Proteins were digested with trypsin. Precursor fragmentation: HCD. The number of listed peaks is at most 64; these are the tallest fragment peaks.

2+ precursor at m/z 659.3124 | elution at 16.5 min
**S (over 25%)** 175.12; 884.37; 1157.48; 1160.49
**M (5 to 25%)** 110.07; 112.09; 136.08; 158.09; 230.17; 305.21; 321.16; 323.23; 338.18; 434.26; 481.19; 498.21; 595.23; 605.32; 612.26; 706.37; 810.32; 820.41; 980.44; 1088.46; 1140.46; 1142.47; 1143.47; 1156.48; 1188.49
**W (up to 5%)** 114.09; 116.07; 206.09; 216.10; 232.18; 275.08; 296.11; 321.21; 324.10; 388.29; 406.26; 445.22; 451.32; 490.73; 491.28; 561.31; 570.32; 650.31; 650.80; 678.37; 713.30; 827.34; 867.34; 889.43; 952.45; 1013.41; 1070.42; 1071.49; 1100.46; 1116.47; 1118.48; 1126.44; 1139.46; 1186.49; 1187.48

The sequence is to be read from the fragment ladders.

Converting the precursor at m/z 659.3124 (2+) to neutral mass gives 1316.610 Da.

y series, read from the C-terminus, beginning at water plus a proton (19.018):
y1 175.12: +156.10 = R
y2 338.18: +163.06 = Y
y3 498.21: +160.03 = C(+57.02)
y4 612.26: +114.05 = N
y5 713.30: +101.04 = T
y6 827.34: +114.04 = N
y7 884.37: +57.03 = G
Last y -> MH+ (whole peptide): 433.25 = E with the terminal +304.21

b ions read from the N-terminal end; the starting point is a proton (1.007):
b1 434.26: +433.25 = E with the terminal +304.21
b2 491.28: +57.02 = G
b3 605.32: +114.04 = N
b4 706.37: +101.05 = T
b5 820.41: +114.04 = N
b6 980.44: +160.03 = C(+57.02)
End of the b ladder to MH+ - H2O: 319.17 = possibly R + Y (order not shown)

Peptide: (+304.21)-EGNTNC(+57.02)YR | calculated mass: 1316.610 Da.

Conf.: very strong, 99%
Ions assigned:
- imm. R-NH3, 112.09
- imm. Y, 136.08
- y1-NH3, 158.09
- y1, 175.12
- cleaved tag, 305.21
- y2-NH3, 321.16
- y2, 338.18
- a1, 406.26
- b1, 434.26
- y3-NH3, 481.19
- b2, 491.28
- y3, 498.21
- y4-NH3, 595.23
- b3, 605.32
- y4, 612.26
- parent-H2O^2+, 650.31
- parent-NH3^2+, 650.80
- a4, 678.37
- b4, 706.37
- y5, 713.30
- y6-NH3, 810.32
- b5, 820.41
- y6, 827.34
- y7-NH3, 867.34
- y7, 884.37
- a6, 952.45
- b6, 980.44